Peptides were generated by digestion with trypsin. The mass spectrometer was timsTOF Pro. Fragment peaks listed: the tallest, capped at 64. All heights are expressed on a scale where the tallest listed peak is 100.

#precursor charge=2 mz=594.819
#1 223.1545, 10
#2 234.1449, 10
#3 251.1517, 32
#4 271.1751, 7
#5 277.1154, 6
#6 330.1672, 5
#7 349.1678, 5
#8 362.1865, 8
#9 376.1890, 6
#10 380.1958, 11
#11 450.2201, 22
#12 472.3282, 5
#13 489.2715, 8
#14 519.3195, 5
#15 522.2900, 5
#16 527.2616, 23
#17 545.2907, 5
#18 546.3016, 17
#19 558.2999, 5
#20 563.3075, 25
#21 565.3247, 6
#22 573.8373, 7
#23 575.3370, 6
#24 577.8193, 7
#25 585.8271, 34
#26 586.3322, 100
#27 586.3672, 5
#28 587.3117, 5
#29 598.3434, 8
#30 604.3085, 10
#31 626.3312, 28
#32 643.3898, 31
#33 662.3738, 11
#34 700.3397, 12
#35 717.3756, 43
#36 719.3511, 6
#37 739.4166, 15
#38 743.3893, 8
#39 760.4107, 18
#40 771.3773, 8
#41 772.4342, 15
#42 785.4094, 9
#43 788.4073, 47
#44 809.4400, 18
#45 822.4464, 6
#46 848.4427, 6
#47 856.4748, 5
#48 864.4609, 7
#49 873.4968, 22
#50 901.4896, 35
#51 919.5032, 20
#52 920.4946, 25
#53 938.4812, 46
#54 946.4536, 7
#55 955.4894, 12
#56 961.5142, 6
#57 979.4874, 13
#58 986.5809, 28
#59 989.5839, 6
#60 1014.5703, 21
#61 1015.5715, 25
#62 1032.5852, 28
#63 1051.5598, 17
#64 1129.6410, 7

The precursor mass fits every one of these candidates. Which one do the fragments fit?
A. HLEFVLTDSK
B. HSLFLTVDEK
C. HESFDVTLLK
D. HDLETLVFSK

A; HLEFVLTDSK. Matched b and y ions per candidate: 14 for A, 2 for B, 1 for C and 3 for D.

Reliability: 99%
Fragment assignments: 938.48 y8, 251.15 b2, 626.33 b5, 563.31 y5, 527.26 b4, 450.22 y4, 809.44 y7, 1051.56 y9, 739.42 b6, 955.49 b8, 662.37 y6, 380.20 b3, 234.14 y2, 223.15 a2, 362.19 b3-H2O, 489.27 int(LEFV), 376.19 int(EFV), 822.45 b7-H2O, 545.29 y5-H2O, 349.17 y3, 330.17 int(LTD)